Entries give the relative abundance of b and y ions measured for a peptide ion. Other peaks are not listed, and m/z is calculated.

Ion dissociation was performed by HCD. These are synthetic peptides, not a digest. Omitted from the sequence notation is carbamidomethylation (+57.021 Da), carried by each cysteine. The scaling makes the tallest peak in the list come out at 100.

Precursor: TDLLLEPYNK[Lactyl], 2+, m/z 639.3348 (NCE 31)
217.08;77 b(2)
330.17;100 b(3)
443.25;16 b(4)
556.33;8 b(5)
593.29;2 y(4)
685.38;6 b(6)
722.34;22 y(5)
835.42;46 y(6)
945.49;1 b(8)
948.50;24 y(7)
1061.59;10 y(8)
1176.61;1 y(9)

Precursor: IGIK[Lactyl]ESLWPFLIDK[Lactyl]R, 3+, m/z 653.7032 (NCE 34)
171.11;4 b(2)
175.12;10 y(1)
284.20;1 b(3)
302.18;2 y(4)^2
375.24;77 y(2)
480.78;18 y(7)^2
484.31;8 b(4)
490.26;20 y(3)
500.28;8 b(8)^2
573.82;2 y(8)^2
603.35;41 y(4)
613.36;6 b(5)
700.39;12 b(6)
716.43;58 y(5)
813.47;12 b(7)
863.50;54 y(6)
960.55;100 y(7)
999.55;8 b(8)
1146.63;3 y(8)

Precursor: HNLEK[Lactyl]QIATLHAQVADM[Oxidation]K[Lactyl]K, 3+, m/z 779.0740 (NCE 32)
147.11;6 y(1)
252.11;9 b(2)
347.23;3 y(2)
365.19;4 b(3)
468.25;1 b(7)^2
494.24;4 b(4)
494.26;4 y(3)
503.77;1 b(8)^2
554.29;1 b(9)^2
558.28;1 y(9)^2
609.29;2 y(4)
610.84;1 b(10)^2
614.82;1 y(10)^2
665.35;5 y(11)^2
679.36;3 b(11)^2
680.33;2 y(5)
694.35;2 b(5)
700.86;1 y(12)^2
714.88;1 b(12)^2
757.41;1 y(13)^2
778.91;9 b(13)^2
779.40;100 y(6)
822.41;3 b(6)
828.45;1 b(14)^2
907.46;1 y(7)
921.48;4 b(16)^2
921.49;4 y(15)^2
935.49;1 b(7)
978.49;8 y(8)
986.01;2 y(16)^2
995.00;1 b(17)^2
1006.53;4 b(8)
1042.56;5 y(17)^2
1095.05;1 b(18)^2
1107.58;1 b(9)
1115.55;4 y(9)
1220.66;4 b(10)
1329.68;1 y(11)
1357.72;1 b(11)
1400.72;1 y(12)
1841.95;1 b(16)
1841.98;1 y(15)

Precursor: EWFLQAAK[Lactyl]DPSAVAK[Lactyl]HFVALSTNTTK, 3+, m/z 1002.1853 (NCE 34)
147.11;9 y(1)
248.16;15 y(2)
316.13;100 b(2)
326.17;2 y(6)^2
349.21;15 y(3)
463.20;53 b(3)
463.25;14 y(4)
564.30;17 y(5)
576.28;8 b(4)
609.83;5 y(11)^2
651.33;41 y(6)
704.34;4 b(5)
709.89;3 y(12)^2
745.40;6 y(13)^2
758.38;5 b(13)^2
764.41;24 y(7)
775.38;8 b(6)
794.94;8 y(14)^2
830.46;9 y(15)^2
835.45;42 y(8)
846.41;5 b(7)
873.97;4 y(16)^2
922.50;99 y(17)^2
934.52;30 y(9)
962.48;2 b(16)^2
980.01;22 y(18)^2
1046.53;3 b(8)
1080.07;13 y(19)^2
1081.59;51 y(10)
1115.59;22 y(20)^2
1151.11;22 y(21)^2
1215.14;5 y(22)^2
1218.65;61 y(11)
1271.65;5 b(22)^2
1271.68;5 y(23)^2
1418.76;21 y(12)
1489.80;37 y(13)
1588.87;13 y(14)
1659.91;8 y(15)
1746.94;4 y(16)
1843.99;22 y(17)
1959.02;6 y(18)

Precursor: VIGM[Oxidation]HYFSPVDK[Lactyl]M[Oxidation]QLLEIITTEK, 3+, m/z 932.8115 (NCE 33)
147.11;33 y(1)
213.16;23 b(2)
276.16;26 y(2)
377.20;37 y(3)
478.25;71 y(4)
554.28;18 b(5)
591.33;44 y(5)
704.42;28 y(6)
731.86;18 b(12)^2
833.46;62 y(7)
864.41;31 b(7)
946.55;100 y(8)
951.44;45 b(8)
1059.63;50 y(9)
1147.56;35 b(10)
1187.69;20 y(10)
1262.59;36 b(11)

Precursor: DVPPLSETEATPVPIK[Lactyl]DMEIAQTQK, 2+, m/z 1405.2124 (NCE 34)
147.11;19 y(1)
215.10;16 b(2)
275.17;30 y(2)
312.16;21 b(3)
376.22;55 y(3)
504.28;32 y(4)
575.31;72 y(5)
688.40;45 y(6)
948.48;43 y(8)
1039.49;18 b(10)
1063.51;30 y(9)
1263.62;43 y(10)
1473.76;100 y(12)
1669.88;54 y(14)